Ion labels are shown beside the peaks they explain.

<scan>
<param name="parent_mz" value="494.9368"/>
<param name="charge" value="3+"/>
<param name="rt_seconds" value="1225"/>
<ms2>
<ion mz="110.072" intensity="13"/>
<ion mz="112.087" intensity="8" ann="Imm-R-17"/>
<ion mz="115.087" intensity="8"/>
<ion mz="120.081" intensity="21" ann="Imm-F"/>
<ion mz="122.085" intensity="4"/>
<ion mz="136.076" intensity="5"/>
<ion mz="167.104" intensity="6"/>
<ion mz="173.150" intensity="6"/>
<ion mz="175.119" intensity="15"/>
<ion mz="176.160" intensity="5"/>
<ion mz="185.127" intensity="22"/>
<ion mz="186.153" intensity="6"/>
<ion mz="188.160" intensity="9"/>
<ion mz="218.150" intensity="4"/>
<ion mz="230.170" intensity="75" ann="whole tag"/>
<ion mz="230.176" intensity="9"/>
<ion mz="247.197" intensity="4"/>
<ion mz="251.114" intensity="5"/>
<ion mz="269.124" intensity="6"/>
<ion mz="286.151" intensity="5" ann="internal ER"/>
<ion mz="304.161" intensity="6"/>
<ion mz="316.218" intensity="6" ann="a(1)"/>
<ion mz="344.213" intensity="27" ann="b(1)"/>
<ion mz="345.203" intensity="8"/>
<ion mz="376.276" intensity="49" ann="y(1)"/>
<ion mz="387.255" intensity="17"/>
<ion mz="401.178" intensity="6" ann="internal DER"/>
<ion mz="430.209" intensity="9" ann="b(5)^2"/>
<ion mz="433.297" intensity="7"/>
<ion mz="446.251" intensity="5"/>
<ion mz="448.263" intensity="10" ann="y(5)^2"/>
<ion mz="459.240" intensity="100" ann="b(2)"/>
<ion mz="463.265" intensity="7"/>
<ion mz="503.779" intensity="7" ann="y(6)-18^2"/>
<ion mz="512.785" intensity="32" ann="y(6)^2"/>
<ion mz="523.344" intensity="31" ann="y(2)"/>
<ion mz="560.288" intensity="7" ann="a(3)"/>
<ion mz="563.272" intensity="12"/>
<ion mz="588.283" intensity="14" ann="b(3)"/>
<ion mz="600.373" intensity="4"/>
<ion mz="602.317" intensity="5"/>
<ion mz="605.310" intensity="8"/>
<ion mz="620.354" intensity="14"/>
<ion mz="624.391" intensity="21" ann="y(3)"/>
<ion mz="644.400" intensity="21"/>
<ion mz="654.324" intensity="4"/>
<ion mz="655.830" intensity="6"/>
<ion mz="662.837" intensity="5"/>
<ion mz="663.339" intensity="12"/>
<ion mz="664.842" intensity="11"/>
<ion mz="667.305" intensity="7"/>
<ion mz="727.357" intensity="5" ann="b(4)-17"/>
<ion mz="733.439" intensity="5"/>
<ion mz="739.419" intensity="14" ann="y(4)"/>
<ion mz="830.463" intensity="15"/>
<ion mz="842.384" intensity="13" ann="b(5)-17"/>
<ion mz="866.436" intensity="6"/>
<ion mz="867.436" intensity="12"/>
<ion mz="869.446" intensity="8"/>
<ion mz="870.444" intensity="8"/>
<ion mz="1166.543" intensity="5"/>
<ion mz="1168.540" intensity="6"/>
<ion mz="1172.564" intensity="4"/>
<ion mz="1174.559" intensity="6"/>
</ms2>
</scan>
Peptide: [+229.1629]-NDERDTFK[+229.1629]
Assignment confidence: almost certain
Modifications: a TMT 6/10/11-plex tag on the N-terminus and a TMT 6/10/11-plex tag on K8 | Formula: C58[13C]8H105N15[15N]2O21 | Precursor mass error: +0.4 ppm | Intensity explained: 56% | Bond coverage: 7 of 7 | Organism: Homo sapiens | Measured neutral mass: 1481.789 Da | Residues whose order the peaks leave open: none

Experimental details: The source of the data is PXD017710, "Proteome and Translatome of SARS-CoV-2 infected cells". This sample is of Homo sapiens origin. Recorded for this sample: run type: fraction series; material: cells; fraction: 2. Peptides were produced with trypsin as the protease. Spectra from Q Exactive HF, fragmentation method HCD.